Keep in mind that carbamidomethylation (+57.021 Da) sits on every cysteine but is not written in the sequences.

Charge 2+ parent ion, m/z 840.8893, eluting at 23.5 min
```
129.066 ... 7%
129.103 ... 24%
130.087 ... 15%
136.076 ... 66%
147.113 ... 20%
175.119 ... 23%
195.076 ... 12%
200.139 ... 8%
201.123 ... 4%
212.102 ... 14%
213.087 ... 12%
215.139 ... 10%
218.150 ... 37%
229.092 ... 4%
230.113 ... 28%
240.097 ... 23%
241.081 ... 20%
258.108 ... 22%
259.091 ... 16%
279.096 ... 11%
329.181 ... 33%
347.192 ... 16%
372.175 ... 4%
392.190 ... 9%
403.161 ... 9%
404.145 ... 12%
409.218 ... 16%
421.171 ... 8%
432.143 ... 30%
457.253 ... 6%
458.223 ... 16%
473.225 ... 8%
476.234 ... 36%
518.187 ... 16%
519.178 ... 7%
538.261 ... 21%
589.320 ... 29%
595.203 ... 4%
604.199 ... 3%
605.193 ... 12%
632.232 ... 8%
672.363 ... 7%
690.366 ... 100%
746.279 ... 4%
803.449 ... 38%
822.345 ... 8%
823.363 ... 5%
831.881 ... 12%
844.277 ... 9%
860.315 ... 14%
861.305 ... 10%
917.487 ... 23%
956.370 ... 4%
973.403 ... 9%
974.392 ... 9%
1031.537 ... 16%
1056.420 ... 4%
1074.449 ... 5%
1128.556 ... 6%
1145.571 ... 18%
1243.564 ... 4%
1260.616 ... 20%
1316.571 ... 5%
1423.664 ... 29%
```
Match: QEYDNNNITLEEAK
Certainty: almost certain
Formula: C70H109N19O29 | Error: +0.1 ppm | Explained intensity: 79% | Protein match: Proteasome subunit alpha type (LOC113218560, A0A7M7L5A9) | Protein's organism: Apis mellifera
Fragment assignments: y1-H2O at 129.103, y1-NH3 at 130.087, imm(Y) at 136.076, y1 at 147.113, y2-H2O at 200.139, y2-NH3 at 201.123, IT internal at 215.139, y2 at 218.150, NN internal at 229.092, a2 at 230.113, b2-H2O at 240.097, b2-NH3 at 241.081, b2 at 258.108, EE internal at 259.091, YD internal at 279.096, y3-H2O at 329.181, y3 at 347.192, LEE internal at 372.175, b3-H2O at 403.161, b3-NH3 at 404.145, b3 at 421.171, y4-H2O at 458.223, TLEE internal at 473.225, y4 at 476.234, b4-H2O at 518.187, y5 at 589.320, b5-H2O at 632.232, y6 at 690.366, b6-H2O at 746.279, y7 at 803.449, precursor-H2O²⁺ at 831.881, b7-H2O at 860.315, b7-NH3 at 861.305, y8 at 917.487, b8-H2O at 973.403, b8-NH3 at 974.392, y9 at 1031.537, b9-H2O at 1074.449, y10-NH3 at 1128.556, y10 at 1145.571, y11 at 1260.616, b11-H2O at 1316.571, y12 at 1423.664

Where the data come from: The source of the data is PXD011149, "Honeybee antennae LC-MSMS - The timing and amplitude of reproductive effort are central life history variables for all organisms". The sample was prepared from Apis mellifera. The study asks why honey bees selected for royal jelly production raise far more queens, focusing on sensory differences in nurse bees. Antennal proteomes of nurse bees from unselected Italian bees and royal jelly bees (3 colonies each) were compared by label-free quantification. Protease for the digest: trypsin. Spectra were acquired on Q Exactive.